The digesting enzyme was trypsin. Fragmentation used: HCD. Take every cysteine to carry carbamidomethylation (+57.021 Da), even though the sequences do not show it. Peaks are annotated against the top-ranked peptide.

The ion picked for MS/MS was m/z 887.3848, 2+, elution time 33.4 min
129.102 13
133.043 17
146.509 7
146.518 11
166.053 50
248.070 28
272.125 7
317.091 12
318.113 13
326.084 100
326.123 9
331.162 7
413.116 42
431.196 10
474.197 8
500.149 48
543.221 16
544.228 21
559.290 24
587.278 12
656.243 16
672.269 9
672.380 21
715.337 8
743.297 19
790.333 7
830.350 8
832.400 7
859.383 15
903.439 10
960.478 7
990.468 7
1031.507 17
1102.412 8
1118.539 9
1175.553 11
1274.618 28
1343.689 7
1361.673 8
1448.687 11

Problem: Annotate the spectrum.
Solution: 166.05 (y1+) | 326.08 (y2+) | 413.12 (y3+) | 500.15 (y4+) | 656.24 (y6+) | 1102.41 (y11+) | 559.29 (b5+) | 672.38 (b6+) | 832.40 (b7+) | 903.44 (b8+) | 960.48 (b9+) | 1031.51 (b10+) | 1118.54 (b11+) | 1175.55 (b12+) | 1274.62 (b13+) | 1361.67 (b14+) | 1448.69 (b15+) | 248.07 (SC internal) | 318.11 (DAM internal) | 331.16 (SGVS internal) | 431.20 (DAMI internal) | 133.04 (C(cam) immonium)

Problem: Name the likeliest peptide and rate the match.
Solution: IKDAMICAGASGVSSCM[+15.9949] [98%]